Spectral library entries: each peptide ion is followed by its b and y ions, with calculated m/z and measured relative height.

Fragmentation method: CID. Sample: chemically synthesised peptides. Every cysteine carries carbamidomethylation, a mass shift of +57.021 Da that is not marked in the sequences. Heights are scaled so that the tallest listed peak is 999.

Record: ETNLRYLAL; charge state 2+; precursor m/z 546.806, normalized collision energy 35
[481.2587,999] = b8^2
[890.4730,322] = b7
[203.1390,269] = y2
[482.2847,269] = y8^2
[635.3875,161] = y5
[961.5101,150] = b8
[374.7394,75] = y6^2
[445.7402,75] = b7^2
[479.2864,75] = y4
[431.7609,64] = y7^2
[458.2245,64] = b4
[614.3256,54] = b5
[862.5145,54] = y7
[748.4716,43] = y6
[777.3890,32] = b6
[231.0975,21] = b2
[316.2231,21] = y3
[345.1405,21] = b3
[389.1981,11] = b6^2

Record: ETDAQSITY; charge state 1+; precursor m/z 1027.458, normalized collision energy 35
[745.3363,999] = b7
[846.3840,509] = b8
[545.2202,170] = b5
[611.3035,90] = y5
[632.2522,90] = b6
[682.3406,70] = y6
[417.1616,30] = b4
[396.2129,20] = y3
[483.2449,20] = y4
[797.3676,20] = y7
[346.1245,10] = b3

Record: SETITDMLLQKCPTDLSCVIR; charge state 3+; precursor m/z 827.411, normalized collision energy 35
[747.4182,999] = y6
[1060.5455,859] = y9
[795.4105,759] = y13^2
[1025.5101,609] = y17^2
[809.8944,559] = b14^2
[1132.5554,559] = b10
[674.8392,529] = y11^2
[634.3341,410] = y5
[974.9863,300] = y16^2
[530.7764,290] = y9^2
[738.8685,280] = y12^2
[917.4728,270] = y15^2
[630.8289,220] = b11^2
[862.4451,220] = y7
[1420.6810,220] = b12
[967.4659,190] = b17^2
[610.7917,180] = y10^2
[891.4128,180] = b8
[923.9499,180] = b16^2
[710.8442,170] = b12^2
[851.9526,170] = y14^2
[867.4078,170] = b15^2
[1082.0521,170] = y18^2
[1260.6504,170] = b11
[1004.4969,160] = b9
[778.3287,150] = b7
[547.3021,140] = y4
[1153.5575,130] = b20^2
[1097.0154,120] = b19^2
[1220.5762,120] = y10
[532.2613,110] = b5
[963.4928,110] = y8
[647.2883,80] = b6
[318.1296,60] = b3
[759.3705,60] = b13^2
[1047.4812,60] = b18^2
[431.2137,50] = b4
[431.7262,30] = y7^2
[288.2030,20] = y2
[387.2714,20] = y3
[482.2500,20] = y8^2

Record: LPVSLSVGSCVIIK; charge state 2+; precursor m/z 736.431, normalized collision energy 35
[962.5339,999] = y9
[776.4335,879] = y7
[1162.6500,519] = y11
[679.8892,410] = y13^2
[875.5019,380] = y8
[719.4120,250] = y6
[1075.6180,230] = y10
[1099.5817,220] = b11
[1212.6656,200] = b12
[1261.7184,170] = y12
[373.2809,160] = y3
[1325.7498,140] = b13
[696.4291,120] = b7
[397.2445,110] = b4
[510.3286,110] = b5
[632.3800,110] = y5
[472.3493,90] = y4
[597.3607,80] = b6
[260.1969,70] = y2
[310.2125,50] = b3
[1000.5132,50] = b10
[753.4505,30] = b8
[538.3126,20] = y10^2
[631.3629,20] = y12^2
[840.4825,20] = b9
[1358.7712,20] = y13
[211.1441,10] = b2

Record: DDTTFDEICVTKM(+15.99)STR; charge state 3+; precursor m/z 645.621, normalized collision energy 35
[751.8525,999] = y12^2
[852.9002,783] = y14^2
[802.3763,601] = y13^2
[678.3183,409] = y11^2
[620.8049,114] = y10^2
[499.7415,68] = y8^2
[231.0612,57] = b2
[556.2836,57] = y9^2
[433.1565,45] = b4
[580.2249,45] = b5
[332.1089,34] = b3
[370.1920,34] = y6^2
[638.3290,34] = y5
[419.7262,23] = y7^2
[510.2341,23] = y4
[695.2519,11] = b6
[824.2945,11] = b7
[838.4451,11] = y7
[880.8713,11] = b15^2
[937.3785,11] = b8

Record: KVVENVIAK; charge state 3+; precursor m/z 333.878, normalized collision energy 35
[570.3246,999] = b5
[218.1499,754] = y2
[147.1128,632] = y1
[391.7422,245] = b7^2
[436.2660,204] = y8^2
[427.2607,163] = b8^2
[430.3024,163] = y4
[166.1206,143] = y3^2
[285.6659,143] = b5^2
[456.2816,143] = b4
[669.3930,143] = b6
[272.6763,82] = y5^2
[386.7318,82] = y7^2
[215.6548,61] = y4^2
[228.1707,61] = b2
[544.3453,61] = y5

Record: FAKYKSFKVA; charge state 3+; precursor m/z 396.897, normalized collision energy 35
[521.3082,999] = y9^2
[485.7896,929] = y8^2
[464.2867,729] = y4
[551.3188,490] = y5
[550.3186,440] = b9^2
[319.6867,390] = b5^2
[638.3661,360] = b5
[276.1630,300] = y5^2
[363.2027,250] = b6^2
[219.1128,240] = b2
[500.7844,210] = b8^2
[510.2711,200] = b4
[317.2183,180] = y3
[421.7422,150] = y7^2
[347.2078,120] = b3
[189.1234,100] = y2
[340.2105,80] = y6^2
[842.4771,80] = y7
[436.7369,40] = b7^2
[679.4138,40] = y6
[159.1128,20] = y3^2
[174.1075,20] = b3^2
[232.6470,20] = y4^2
[725.3981,10] = b6
[872.4665,10] = b7

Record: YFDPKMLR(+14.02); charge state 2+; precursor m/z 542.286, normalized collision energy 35
[658.4069,999] = y5
[329.7071,589] = y5^2
[426.1660,470] = b3
[773.4338,340] = y6
[387.2206,170] = y6^2
[311.1390,150] = b2
[460.7548,140] = y7^2
[433.2592,110] = y3
[189.1346,50] = y1
[561.3541,50] = y4
[302.2187,30] = y2
[895.4382,30] = b7
[523.2188,20] = b4
[920.5023,20] = y7
[326.1605,10] = b5^2
[651.3137,10] = b5
[782.3542,10] = b6

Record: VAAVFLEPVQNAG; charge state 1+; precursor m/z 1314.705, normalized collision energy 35
[1239.6732,999] = b12
[585.2991,699] = y6
[1168.6361,300] = b11
[1054.5931,280] = b10
[730.4134,200] = b7
[926.5346,200] = b9
[714.3417,150] = y7
[974.4942,130] = y9
[827.4662,120] = b8
[1073.5626,60] = y10
[1144.5997,60] = y11
[601.3708,20] = b6